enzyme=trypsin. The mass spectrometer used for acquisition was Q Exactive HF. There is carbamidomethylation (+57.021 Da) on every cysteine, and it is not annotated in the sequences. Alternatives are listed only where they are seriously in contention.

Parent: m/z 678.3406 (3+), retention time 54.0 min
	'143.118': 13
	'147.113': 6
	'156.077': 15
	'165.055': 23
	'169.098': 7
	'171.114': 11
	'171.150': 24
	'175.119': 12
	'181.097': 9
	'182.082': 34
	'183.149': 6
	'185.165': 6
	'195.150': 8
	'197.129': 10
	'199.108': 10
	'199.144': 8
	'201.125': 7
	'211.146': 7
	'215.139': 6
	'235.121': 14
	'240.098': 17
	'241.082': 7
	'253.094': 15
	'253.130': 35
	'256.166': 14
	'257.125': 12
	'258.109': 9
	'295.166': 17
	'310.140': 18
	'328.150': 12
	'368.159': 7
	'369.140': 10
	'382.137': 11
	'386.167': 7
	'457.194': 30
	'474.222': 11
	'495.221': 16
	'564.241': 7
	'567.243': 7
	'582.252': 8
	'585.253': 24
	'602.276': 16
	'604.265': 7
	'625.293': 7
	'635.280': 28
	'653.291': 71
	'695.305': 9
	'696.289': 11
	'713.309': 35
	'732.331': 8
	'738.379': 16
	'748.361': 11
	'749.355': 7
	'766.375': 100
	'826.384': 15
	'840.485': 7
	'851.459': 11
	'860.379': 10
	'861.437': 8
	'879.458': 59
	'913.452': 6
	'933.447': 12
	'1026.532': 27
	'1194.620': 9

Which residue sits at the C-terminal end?
Y, that is, tyrosine.

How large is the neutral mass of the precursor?
(m/z − 1.00728) × 3 = 2032.000 Da.

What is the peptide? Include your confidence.
HDELSAILFPTEEQQIY, 0.99

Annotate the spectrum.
[(171.11, "PT-CO internal"), (181.10, "PT-H2O internal"), (182.08, "y1"), (199.11, "PT internal"), (201.13, "LS internal"), (240.10, "EQ-H2O internal"), (253.09, "b2"), (257.13, "QQ internal"), (258.11, "EQ internal"), (295.17, "y2"), (310.14, "PTE-H2O internal"), (328.15, "PTE internal"), (368.16, "EQQ-H2O internal"), (382.14, "b3"), (386.17, "EQQ internal"), (457.19, "PTEE internal"), (495.22, "b4"), (564.24, "b5-H2O"), (582.25, "b5"), (585.25, "PTEEQ internal"), (625.29, "a6"), (635.28, "b6-H2O"), (653.29, "b6"), (713.31, "PTEEQQ internal"), (738.38, "a7"), (748.36, "b7-H2O"), (766.38, "b7"), (851.46, "a8"), (879.46, "b8"), (1026.53, "b9")]

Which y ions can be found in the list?
y1 and y2.

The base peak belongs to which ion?
m/z 766.375 is due to b7, that is, the first 7 residues (HDELSAI), charge 1+.

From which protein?
Vitellogenin B (A0A4Y5R7W2, Locusta migratoria), residues 658 to 674.

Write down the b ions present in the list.
b2, b3, b4, b5, b6, b7, b8 and b9.